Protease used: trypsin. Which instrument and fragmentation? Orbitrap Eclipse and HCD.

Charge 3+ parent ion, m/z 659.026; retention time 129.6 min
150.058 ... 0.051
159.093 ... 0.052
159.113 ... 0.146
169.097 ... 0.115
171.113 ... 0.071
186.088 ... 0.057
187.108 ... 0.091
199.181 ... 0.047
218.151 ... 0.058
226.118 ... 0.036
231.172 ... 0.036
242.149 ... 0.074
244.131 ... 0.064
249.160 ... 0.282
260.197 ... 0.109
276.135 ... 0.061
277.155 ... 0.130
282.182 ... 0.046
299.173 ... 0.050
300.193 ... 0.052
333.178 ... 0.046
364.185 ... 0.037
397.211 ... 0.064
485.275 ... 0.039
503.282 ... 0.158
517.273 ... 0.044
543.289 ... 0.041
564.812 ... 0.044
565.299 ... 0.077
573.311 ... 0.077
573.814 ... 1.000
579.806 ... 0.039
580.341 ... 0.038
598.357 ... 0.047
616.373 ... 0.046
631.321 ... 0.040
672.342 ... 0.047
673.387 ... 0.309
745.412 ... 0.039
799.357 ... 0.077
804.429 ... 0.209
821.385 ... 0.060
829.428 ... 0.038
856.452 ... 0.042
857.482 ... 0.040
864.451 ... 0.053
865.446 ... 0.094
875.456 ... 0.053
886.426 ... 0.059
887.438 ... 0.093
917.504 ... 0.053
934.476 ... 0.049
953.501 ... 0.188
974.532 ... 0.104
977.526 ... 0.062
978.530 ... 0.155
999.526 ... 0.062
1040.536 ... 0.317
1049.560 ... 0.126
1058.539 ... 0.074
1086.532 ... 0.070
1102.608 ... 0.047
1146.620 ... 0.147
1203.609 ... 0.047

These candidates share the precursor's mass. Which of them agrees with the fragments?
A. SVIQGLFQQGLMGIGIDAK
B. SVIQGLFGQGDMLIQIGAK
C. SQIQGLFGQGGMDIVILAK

A. Ion types: b and y; matched: 14 for A, 6 for B and 1 for C.

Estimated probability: 99%
Annotated peaks: 159.113 (a(2)), 169.097 (b(2)-H2O), 187.108 (b(2)), 218.151 (y(2)), 282.182 (b(3)-H2O), 299.173 (internal IQG), 300.193 (b(3)), 333.178 (y(3)), 485.275 (b(5)), 503.282 (y(5)), 543.289 (y(11)-NH3²⁺), 580.341 (b(6)-H2O), 598.357 (b(6)), 616.373 (y(6)), 673.387 (y(7)), 745.412 (b(7)), 804.429 (y(8)), 829.428 (y(16)-H2O²⁺), 856.452 (b(8)-NH3), 917.504 (y(9)), 974.532 (y(10)), 1040.536 (b(10)-H2O), 1102.608 (y(11))